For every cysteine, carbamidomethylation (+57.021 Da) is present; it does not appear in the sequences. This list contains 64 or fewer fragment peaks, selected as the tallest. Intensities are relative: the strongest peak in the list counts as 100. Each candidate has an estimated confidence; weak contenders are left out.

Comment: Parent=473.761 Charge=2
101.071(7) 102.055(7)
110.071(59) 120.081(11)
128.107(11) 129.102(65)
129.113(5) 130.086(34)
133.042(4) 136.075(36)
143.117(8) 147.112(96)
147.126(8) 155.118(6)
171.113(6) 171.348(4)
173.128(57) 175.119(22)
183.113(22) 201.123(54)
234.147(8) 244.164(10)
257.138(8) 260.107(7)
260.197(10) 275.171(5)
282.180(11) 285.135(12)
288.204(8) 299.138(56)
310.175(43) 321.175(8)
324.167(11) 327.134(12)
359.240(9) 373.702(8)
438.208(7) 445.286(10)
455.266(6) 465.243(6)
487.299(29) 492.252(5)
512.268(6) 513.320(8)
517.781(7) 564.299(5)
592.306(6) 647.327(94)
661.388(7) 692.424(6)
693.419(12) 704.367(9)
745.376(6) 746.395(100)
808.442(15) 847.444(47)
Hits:
1) VTVCQALR (prob. 0.99)
Elemental formula: C39H71N13O12S
Theoretical neutral mass: 945.5066 Da
Explained intensity: 44%
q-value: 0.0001
Order taken from the database: none
Matched peaks:
101.07,Q immonium
129.11,R immonium
133.04,C(cam) immonium
173.13,a2
175.12,y1
183.11,b2-H2O
201.12,b2
260.11,int. VC
282.18,b3-H2O
288.20,y2
324.17,y5 2+
359.24,y3
373.70,y6 2+
465.24,prec-NH3 2+
487.30,y4
647.33,y5
746.40,y6
847.44,y7

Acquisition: Biological source: Cricetulus griseus. Recorded for this sample: strain: CHO-K1 (monoclonal antibody producing); material: cells; medium: SFM-II; treatment: 37 °C (no shift). Digest: trypsin. Run on Orbitrap Eclipse, fragmented with HCD.